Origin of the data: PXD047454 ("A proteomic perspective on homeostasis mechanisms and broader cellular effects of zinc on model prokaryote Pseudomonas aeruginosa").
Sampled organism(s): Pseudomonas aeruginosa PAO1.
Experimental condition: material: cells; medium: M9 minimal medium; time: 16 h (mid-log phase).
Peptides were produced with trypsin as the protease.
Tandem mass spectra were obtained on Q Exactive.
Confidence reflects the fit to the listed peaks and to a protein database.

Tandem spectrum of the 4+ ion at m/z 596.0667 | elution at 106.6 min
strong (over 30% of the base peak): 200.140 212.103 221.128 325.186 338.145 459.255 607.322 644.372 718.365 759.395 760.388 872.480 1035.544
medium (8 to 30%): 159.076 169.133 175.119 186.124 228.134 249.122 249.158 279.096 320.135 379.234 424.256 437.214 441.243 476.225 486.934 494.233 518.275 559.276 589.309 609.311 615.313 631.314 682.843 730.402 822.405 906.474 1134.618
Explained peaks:
459.255: y4+
644.372: y6+
759.395: y7+
872.480: y8+
1035.544: y9+
518.275: y9++
1134.618: y10+
486.934: y13+++
338.145: b3+
437.214: b4+
494.233: b5+
607.322: b6+
822.405: b9+
441.243: y4-H2O+
221.128: y4-H2O++
320.135: b3-H2O+
476.225: b5-H2O+
589.309: b6-H2O+
615.313: b13-H2O++
159.076: internal-TG
186.124: internal-GK
200.140: internal-NL-CO
212.103: internal-PN
228.134: internal-NL
325.186: internal-PNL
424.256: internal-PNLV
Best hit: EAHVGLTGGTPNLVYIDGKPSQK
Confidence: 99%
Lower-ranked matches: none
Modified residues: none | Chemical formula: C105H169N29O34 | Mass error: -0.4 ppm | Precursor neutral mass: 2380.238 Da | Residues the ladder does not order: E1-H3, T7-G9, P11-L13, G18-K19, P20-K23